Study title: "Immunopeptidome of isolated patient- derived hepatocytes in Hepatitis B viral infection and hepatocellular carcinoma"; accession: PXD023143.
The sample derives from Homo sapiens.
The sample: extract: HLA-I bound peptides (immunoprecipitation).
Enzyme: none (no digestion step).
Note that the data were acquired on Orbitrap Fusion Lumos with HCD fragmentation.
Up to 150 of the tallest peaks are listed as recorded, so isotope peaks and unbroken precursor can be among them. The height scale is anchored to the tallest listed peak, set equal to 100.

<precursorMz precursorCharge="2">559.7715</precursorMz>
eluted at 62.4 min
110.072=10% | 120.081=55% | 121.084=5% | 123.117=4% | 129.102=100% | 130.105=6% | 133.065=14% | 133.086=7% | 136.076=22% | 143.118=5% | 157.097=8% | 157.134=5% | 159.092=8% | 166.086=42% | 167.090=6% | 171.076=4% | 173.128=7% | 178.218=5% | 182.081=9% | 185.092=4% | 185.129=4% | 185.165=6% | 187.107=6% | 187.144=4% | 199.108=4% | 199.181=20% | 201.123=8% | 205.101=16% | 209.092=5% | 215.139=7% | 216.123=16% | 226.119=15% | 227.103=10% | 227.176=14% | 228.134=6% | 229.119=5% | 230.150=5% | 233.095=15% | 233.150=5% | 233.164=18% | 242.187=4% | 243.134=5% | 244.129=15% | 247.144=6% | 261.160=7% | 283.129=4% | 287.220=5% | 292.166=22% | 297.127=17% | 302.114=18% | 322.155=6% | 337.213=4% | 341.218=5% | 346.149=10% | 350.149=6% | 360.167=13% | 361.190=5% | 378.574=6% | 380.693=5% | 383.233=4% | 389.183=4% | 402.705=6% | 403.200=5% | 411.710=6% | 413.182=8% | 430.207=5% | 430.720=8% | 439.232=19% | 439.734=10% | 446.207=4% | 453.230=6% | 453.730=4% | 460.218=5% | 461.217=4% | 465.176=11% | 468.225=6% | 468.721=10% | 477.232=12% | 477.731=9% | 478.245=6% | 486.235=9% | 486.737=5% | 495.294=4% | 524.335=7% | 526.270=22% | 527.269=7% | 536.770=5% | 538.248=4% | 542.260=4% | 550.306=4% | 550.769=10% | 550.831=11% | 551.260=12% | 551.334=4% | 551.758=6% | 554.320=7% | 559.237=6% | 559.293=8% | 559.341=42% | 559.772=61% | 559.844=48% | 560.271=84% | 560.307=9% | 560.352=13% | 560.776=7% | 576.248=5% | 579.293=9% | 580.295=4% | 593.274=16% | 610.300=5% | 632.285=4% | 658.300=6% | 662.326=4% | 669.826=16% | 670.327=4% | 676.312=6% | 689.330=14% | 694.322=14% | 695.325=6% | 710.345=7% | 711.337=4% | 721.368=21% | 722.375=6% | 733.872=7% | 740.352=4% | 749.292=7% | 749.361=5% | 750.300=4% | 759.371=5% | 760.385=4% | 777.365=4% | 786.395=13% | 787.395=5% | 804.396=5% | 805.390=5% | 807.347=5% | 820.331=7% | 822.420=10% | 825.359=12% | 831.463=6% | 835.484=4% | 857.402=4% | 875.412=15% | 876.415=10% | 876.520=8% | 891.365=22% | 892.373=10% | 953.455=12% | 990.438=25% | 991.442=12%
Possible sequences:
  KDWYKTMF [99%]
Mods: none; Elemental formula: C54H75N11O13S; Calculated monoisotopic mass: 1117.5267 Da; Precursor mass error: +1.6 ppm; Backbone bonds with an ion: 7 of 7; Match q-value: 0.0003
Ions assigned: 120.081 (Imm-F), 121.084 (Imm-F isotope), 136.076 (Imm-Y), 159.092 (Imm-W), 166.086 (y1), 167.090 (y1 isotope), 226.119 (b2-H2O), 227.103 (b2-NH3), 244.129 (b2), 297.127 (y2), 361.190 (b5^2+), 402.705 (b6-H2O^2+), 403.200 (b6-NH3^2+), 411.710 (b6^2+), 413.182 (b3-NH3), 430.207 (b3), 465.176 (DWY internal), 468.225 (b7-H2O^2+), 468.721 (b7-NH3^2+), 477.232 (b7^2+), 477.731 (b7^2+ isotope), 478.245 (WYK internal), 526.270 (y4), 527.269 (y4 isotope), 550.769 (p-H2O^2+), 551.260 (p-NH3^2+), 551.758 (p-NH3^2+ isotope), 559.772 (p^2+), 560.271 (p^2+ isotope), 560.776 (p^2+ 2nd isotope), 576.248 (b4-NH3), 579.293 (WYKT internal), 580.295 (WYKT internal isotope), 593.274 (b4), 689.330 (y5), 721.368 (b5), 722.375 (b5 isotope), 804.396 (b6-H2O), 822.420 (b6), 857.402 (y6-H2O), 875.412 (y6), 876.415 (y6 isotope), 953.455 (b7), 990.438 (y7), 991.442 (y7 isotope)